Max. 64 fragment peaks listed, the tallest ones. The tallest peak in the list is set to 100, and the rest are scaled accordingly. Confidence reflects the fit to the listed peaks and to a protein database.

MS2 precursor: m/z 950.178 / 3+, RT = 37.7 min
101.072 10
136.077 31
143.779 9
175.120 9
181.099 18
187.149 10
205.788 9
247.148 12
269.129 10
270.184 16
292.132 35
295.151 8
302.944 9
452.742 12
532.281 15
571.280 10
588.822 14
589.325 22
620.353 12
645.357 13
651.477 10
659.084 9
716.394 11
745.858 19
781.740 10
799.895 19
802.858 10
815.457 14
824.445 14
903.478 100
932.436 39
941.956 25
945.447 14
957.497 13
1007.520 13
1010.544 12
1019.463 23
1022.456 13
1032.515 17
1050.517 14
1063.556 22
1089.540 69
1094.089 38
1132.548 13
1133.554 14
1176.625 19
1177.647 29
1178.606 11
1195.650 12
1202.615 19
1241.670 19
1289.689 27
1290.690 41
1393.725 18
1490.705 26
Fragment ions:
imm. Q: 101.072
y1: 175.120
internal VGI: 270.184
b11²⁺: 532.281
b12²⁺: 588.822
b6: 620.353
b13²⁺: 645.357
b15²⁺: 716.394
y8: 903.478
y9: 1032.515
b11: 1063.556
y10: 1089.540
b12: 1176.625
y11: 1202.615
Assignment: GHLVNVGETVGIIAAQSIGEPGTQLTMR (prob. 0.90)
Matched intensity: 33%
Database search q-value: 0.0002
Source protein: DNA-directed RNA polymerase subunit beta' (rpoC, A0A4P6HIE3)
Measured neutral mass: 2847.512 Da

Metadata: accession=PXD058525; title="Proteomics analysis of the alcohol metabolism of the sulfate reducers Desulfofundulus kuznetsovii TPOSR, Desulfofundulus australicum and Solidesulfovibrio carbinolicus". Sample conditions: material: cells; genotype: wild type; treatment: electron donor: ethanol; dose: 20 mM; medium: sulfate basal medium with cobalt and vitamin B12; time: mid-exponential phase. Protease for the digest: trypsin. MS/MS on Orbitrap Exploris 480, fragmentation by HCD.